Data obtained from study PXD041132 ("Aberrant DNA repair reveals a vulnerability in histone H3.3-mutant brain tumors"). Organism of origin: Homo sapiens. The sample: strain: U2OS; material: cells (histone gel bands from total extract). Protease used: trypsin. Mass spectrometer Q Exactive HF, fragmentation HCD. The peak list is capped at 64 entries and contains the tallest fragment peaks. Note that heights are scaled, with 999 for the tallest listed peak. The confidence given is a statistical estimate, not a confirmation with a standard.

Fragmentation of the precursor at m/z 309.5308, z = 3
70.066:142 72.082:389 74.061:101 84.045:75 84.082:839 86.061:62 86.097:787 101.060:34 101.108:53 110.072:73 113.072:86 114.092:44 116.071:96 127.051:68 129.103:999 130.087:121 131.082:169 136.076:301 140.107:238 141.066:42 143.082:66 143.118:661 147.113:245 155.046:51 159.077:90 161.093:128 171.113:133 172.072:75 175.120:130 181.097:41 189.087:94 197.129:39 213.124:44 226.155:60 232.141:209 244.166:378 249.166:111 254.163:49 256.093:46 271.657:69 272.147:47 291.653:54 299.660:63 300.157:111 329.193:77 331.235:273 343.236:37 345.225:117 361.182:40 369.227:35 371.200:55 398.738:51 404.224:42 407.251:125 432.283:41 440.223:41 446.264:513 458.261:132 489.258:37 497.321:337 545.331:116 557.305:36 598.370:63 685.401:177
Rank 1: LKSTPRPK (99%)
PTMs: none | Molecular formula: C41H75N13O11 | Monoisotopic mass: 925.5709 Da | Matched intensity: 46% | Bonds covered: 6 of 7 | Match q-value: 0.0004 | Protein match: Large ribosomal subunit protein uL1 (RPL10A, P62906) | Location: 55-62 | Organism: Homo sapiens | Observed mass: 925.571 Da | Residues whose order the peaks leave open: P5-R6
Fragment assignments:
70.066 142 imm P
72.082 389 ?
74.061 101 y1^2+
84.045 75 ?
84.082 839 imm K-17
86.061 62 ?
86.097 787 imm L/I
101.060 34 ?
101.108 53 imm K
110.072 73 ?
113.072 86 ?
114.092 44 ?
116.071 96 ?
127.051 68 ?
129.103 999 y1-18
130.087 121 y1-17
131.082 169 ?
136.076 301 ?
140.107 238 ?
141.066 42 ?
143.082 66 ?
143.118 661 ?
147.113 245 y1
155.046 51 ?
159.077 90 ?
161.093 128 ?
171.113 133 ?
172.072 75 ?
175.120 130 ?
181.097 41 ?
189.087 94 ?
197.129 39 ?
213.124 44 ?
226.155 60 y2-18
232.141 209 ?
244.166 378 y2
249.166 111 y4^2+
254.163 49 ?
256.093 46 ?
271.657 69 ?
272.147 47 ?
291.653 54 ?
299.660 63 ?
300.157 111 ?
329.193 77 ?
331.235 273 ?
343.236 37 ?
345.225 117 ?
361.182 40 ?
369.227 35 ?
371.200 55 ?
398.738 51 y7-17^2+
404.224 42 ?
407.251 125 y7^2+
432.283 41 ?
440.223 41 ?
446.264 513 ?
458.261 132 ?
489.258 37 ?
497.321 337 y4
545.331 116 ?
557.305 36 ?
598.370 63 y5
685.401 177 y6